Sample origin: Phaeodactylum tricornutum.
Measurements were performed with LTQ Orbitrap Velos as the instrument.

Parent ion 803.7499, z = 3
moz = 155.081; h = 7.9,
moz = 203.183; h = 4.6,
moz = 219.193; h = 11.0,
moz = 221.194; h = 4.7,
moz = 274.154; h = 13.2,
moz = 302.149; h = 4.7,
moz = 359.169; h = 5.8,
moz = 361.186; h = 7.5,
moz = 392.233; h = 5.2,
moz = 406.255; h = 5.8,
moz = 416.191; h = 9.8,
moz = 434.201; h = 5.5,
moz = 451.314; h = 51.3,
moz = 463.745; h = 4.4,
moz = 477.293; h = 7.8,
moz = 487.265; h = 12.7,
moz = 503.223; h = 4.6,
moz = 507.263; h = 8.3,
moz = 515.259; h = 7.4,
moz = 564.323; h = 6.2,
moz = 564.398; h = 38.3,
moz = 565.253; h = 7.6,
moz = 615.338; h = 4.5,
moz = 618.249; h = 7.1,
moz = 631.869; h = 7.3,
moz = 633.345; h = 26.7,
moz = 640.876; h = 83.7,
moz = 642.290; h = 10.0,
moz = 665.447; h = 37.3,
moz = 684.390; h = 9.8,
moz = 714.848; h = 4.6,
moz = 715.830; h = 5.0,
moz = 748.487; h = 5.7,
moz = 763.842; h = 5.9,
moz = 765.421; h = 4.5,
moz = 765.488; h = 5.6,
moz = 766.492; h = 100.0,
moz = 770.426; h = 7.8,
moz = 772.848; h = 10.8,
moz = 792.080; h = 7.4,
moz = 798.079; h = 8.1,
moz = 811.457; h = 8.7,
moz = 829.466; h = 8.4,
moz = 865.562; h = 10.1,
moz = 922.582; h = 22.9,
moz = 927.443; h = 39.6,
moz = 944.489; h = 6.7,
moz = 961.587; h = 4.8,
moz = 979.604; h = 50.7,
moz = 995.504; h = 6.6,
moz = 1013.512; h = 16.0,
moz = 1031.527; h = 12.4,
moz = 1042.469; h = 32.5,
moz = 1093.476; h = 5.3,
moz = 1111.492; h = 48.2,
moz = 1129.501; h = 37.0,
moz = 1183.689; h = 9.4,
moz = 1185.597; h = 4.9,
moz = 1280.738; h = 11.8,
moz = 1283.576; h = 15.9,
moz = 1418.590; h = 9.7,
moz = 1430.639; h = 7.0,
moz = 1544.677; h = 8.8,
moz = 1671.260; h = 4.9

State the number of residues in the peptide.
Its length is 18 residues.

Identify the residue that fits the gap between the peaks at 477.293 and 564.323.
The residue matching the gap of 87.030 is serine (S), residue mass 87.032.

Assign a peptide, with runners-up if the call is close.
[iTRAQ8plex]-TASS[Phospho]PVDSPGFGGVTTLK[iTRAQ8plex]
Conf.: secure, 98%

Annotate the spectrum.
451.314,y(1)
564.398,y(2)
665.447,y(3)
766.492,y(4)
865.562,y(5)
922.582,y(6)
979.604,y(7)
1183.689,y(9)
1280.738,y(10)
640.876,y(10)++
684.390,y(11)++
406.255,b(1)
477.293,b(2)
564.323,b(3)
927.443,b(6)
1042.469,b(7)
1129.501,b(8)
1283.576,b(10)
1430.639,b(11)
1544.677,b(13)
748.487,y(4)-H2O
961.587,y(7)-H2O
631.869,y(10)-H2O++
633.345,b(4)-H3PO4
829.466,b(6)-H3PO4
944.489,b(7)-H3PO4
1031.527,b(8)-H3PO4
1111.492,b(8)-H2O
1185.597,b(10)-H3PO4
798.079,p-NH3+++
155.081,internal-PG
302.149,internal-PGF
359.169,internal-PGFG
361.186,internal-FGGV
416.191,internal-PGFGG
515.259,internal-PGFGGV

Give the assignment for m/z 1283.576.
The ion b(10) accounts for m/z 1283.576: the first 10 residues (TASSPVDSPG), charge 1+.

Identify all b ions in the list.
b1, b2, b3, b6, b7, b8, b10, b11 and b13.

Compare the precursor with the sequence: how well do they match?
Calc. m/z 803.7556, error -7.1 ppm.